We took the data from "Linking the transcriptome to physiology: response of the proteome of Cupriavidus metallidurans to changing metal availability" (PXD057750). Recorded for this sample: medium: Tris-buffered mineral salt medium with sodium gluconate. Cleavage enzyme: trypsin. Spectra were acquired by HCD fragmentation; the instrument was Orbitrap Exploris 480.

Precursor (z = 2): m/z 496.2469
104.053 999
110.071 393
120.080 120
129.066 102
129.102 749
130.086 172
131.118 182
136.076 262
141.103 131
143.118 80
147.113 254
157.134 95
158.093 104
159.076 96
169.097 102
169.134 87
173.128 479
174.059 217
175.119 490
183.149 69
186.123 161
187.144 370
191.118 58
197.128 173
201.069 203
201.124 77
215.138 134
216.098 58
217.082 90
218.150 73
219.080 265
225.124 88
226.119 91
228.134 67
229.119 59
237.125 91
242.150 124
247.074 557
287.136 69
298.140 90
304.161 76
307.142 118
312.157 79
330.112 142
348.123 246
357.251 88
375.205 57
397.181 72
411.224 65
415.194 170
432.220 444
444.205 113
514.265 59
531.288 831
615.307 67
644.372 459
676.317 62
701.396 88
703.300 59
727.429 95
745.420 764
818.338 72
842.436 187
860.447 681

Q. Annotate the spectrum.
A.
- 175.119: y1
- 304.161: y2
- 432.220: y3
- 531.288: y4
- 644.372: y5
- 745.420: y6
- 860.447: y7
- 247.074: b2
- 348.123: b3
- 158.093: y1-NH3
- 287.136: y2-NH3
- 415.194: y3-NH3
- 514.265: y4-NH3
- 842.436: y7-H2O
- 330.112: b3-H2O
- 219.080: a2
- 187.144: int TL-CO
- 197.128: int TL-H2O
- 215.138: int TL
- 217.082: int DT
- 228.134: int VQ
- 104.053: immonium M

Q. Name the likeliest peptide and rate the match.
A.
- MDTLVQER | 99%

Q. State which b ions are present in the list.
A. b2 and b3.

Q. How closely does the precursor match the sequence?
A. Calc. m/z 496.2475, error -1.2 ppm.

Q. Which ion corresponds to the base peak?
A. You are looking at immonium M at m/z 104.053, which corresponds to the immonium ion of methionine.

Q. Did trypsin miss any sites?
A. Missed sites: 0.